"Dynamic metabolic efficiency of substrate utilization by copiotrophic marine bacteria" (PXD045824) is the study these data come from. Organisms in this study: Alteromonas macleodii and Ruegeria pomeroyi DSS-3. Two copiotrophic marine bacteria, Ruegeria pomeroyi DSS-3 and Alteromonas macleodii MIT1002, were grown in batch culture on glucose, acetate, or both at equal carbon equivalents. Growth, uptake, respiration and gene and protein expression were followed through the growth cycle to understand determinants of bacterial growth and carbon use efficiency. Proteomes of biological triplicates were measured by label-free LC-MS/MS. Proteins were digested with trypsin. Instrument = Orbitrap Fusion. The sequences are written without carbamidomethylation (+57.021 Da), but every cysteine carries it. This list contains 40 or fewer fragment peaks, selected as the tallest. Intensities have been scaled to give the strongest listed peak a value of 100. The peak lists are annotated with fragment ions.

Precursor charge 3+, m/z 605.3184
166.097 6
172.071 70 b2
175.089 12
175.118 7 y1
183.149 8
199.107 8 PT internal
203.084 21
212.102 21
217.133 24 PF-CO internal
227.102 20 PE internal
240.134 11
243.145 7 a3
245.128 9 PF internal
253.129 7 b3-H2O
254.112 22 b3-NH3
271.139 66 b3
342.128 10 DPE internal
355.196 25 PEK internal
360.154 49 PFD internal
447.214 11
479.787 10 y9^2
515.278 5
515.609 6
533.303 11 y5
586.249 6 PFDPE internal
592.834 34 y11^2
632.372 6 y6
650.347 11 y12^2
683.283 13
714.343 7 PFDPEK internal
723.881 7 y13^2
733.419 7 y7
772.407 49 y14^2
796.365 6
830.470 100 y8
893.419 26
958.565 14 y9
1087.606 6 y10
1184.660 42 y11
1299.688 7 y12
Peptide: NGVPFDPEKPTVTSGIR
Assignment confidence: 99%
Chemical formula: C80H128N22O26
Calculated mass: 1812.9370 Da
Precursor mass error: -2.0 ppm
Matched intensity: 81%
Source protein: Serine hydroxymethyltransferase (glyA1, Q5LPA8)
Taxon: Ruegeria pomeroyi
Observed mass: 1812.933 Da